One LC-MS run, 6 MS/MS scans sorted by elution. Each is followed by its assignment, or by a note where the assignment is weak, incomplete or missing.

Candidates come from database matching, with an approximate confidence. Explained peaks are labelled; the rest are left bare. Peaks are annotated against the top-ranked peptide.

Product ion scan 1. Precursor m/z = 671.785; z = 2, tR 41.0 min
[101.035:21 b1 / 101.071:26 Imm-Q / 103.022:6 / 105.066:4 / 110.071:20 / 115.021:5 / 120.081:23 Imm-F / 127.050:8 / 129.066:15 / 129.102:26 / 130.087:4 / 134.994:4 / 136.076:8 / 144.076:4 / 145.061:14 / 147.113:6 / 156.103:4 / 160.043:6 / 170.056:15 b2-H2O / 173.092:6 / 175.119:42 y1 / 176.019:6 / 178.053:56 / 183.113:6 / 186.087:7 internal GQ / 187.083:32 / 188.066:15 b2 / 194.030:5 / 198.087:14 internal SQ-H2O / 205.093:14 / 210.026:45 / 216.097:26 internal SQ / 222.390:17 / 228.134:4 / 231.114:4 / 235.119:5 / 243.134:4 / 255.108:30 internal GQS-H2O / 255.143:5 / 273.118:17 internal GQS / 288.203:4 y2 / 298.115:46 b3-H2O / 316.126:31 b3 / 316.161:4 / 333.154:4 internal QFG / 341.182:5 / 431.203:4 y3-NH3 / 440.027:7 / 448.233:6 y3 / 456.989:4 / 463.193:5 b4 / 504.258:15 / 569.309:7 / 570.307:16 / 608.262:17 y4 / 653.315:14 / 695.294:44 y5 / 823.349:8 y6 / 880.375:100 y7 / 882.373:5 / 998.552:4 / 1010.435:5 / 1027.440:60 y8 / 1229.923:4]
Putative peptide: (+43.01)-GSQFGQSC(+57.02)C(+57.02)LR
Reliability: confident, 99%

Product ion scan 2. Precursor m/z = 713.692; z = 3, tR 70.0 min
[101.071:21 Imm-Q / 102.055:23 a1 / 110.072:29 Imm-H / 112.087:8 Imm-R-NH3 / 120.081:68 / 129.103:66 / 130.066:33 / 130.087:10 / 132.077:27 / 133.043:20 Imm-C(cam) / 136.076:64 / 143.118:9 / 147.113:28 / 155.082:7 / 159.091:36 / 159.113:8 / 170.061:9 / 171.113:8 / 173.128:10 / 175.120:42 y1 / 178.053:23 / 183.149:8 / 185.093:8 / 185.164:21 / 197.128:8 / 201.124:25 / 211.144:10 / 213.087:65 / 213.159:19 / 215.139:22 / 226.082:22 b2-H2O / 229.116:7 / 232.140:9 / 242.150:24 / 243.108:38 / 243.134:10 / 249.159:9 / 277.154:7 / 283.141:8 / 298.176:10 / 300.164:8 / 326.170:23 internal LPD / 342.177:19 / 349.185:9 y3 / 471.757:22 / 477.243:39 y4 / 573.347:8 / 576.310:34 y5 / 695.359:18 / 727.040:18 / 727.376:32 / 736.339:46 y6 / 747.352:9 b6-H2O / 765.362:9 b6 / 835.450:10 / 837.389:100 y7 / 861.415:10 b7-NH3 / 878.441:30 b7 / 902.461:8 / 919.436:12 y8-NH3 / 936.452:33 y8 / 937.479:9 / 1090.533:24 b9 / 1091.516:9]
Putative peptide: ENRN(+0.98)HLLPDIVTC(+57.02)VQSSR
Reliability: likely, 80%
Competing matches: EN(+0.98)RNHLLPDIVTC(+57.02)VQSSR - unlikely, 15%
The site of the modification is ambiguous.

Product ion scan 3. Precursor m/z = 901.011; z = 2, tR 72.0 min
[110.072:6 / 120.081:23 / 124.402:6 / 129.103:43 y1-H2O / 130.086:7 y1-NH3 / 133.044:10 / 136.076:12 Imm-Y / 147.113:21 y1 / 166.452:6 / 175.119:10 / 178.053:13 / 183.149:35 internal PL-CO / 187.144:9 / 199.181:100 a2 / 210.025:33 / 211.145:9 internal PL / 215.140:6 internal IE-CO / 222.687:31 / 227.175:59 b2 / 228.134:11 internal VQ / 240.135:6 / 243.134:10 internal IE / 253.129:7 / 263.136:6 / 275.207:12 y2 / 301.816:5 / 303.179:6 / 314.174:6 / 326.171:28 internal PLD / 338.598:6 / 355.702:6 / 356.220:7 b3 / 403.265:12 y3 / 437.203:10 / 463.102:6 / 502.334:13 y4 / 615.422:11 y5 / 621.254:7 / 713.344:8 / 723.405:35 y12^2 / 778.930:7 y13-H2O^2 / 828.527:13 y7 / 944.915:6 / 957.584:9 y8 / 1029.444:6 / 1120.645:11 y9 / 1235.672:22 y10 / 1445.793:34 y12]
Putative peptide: LIEPLDYENVIVQKK
Reliability: confident, 99%

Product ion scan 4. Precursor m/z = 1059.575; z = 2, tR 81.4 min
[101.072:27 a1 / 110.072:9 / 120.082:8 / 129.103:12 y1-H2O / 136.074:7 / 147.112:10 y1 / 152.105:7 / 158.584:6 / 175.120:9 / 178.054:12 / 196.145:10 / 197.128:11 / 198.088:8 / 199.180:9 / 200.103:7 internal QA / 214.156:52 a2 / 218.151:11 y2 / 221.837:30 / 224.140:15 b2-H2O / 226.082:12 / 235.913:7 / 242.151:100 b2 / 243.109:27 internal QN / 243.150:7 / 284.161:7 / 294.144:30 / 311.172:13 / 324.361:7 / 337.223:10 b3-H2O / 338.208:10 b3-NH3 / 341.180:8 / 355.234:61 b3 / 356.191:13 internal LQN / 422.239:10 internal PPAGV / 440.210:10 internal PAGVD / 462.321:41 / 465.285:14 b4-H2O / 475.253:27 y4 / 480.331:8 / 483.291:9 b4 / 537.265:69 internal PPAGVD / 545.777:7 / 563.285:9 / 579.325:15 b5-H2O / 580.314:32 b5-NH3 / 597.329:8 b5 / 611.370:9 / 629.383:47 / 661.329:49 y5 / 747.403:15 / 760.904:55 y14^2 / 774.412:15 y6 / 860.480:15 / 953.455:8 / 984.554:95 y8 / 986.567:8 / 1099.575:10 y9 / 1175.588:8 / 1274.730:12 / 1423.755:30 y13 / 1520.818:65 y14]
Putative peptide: QLLQNPPAGVDPIIWEQAK at M+1
Reliability: probable, 90%

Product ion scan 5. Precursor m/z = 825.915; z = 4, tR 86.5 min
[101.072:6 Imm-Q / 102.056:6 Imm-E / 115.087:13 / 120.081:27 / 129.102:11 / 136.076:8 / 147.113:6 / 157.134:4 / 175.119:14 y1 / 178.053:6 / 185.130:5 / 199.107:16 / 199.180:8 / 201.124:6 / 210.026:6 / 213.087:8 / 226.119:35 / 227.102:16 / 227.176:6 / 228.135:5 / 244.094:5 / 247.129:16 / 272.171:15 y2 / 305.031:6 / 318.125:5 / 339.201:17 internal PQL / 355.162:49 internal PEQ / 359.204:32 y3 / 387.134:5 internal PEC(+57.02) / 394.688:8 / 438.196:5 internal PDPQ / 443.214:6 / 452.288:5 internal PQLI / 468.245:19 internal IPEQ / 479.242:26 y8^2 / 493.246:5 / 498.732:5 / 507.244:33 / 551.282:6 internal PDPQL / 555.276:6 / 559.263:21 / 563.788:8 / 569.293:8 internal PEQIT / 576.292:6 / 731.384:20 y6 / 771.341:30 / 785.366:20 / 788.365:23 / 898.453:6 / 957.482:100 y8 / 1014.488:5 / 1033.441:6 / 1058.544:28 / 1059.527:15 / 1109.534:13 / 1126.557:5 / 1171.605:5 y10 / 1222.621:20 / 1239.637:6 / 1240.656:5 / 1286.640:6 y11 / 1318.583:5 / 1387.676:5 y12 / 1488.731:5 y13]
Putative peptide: (+42.01)-M(+15.99)QHLNPDPQLIPEQITTDITPEC(+57.02)LVSPR
Reliability: probable, 90%

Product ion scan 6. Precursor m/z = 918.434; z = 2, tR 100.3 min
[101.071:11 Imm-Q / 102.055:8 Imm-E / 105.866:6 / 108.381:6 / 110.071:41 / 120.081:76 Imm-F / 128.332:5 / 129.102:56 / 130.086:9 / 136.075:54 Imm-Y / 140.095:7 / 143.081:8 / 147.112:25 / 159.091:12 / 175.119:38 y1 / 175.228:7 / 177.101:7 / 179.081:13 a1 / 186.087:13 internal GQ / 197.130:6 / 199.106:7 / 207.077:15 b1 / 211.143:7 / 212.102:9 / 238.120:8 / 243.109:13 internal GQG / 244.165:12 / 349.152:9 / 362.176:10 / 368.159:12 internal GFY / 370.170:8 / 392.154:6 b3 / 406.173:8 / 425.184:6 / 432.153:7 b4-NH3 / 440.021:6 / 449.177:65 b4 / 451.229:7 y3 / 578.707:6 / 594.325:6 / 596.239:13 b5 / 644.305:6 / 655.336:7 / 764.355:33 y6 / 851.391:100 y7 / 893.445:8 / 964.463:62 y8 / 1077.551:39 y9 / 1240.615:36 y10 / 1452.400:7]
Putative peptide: (+43.01)-YGQGFYLISPSEFER
Reliability: confident, 99%

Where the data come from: The sample was prepared from Homo sapiens. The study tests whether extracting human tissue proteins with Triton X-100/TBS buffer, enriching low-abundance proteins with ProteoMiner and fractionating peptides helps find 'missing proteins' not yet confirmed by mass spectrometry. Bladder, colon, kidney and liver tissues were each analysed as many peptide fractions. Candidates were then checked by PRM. The sample was digested using trypsin. Fragmentation type: HCD.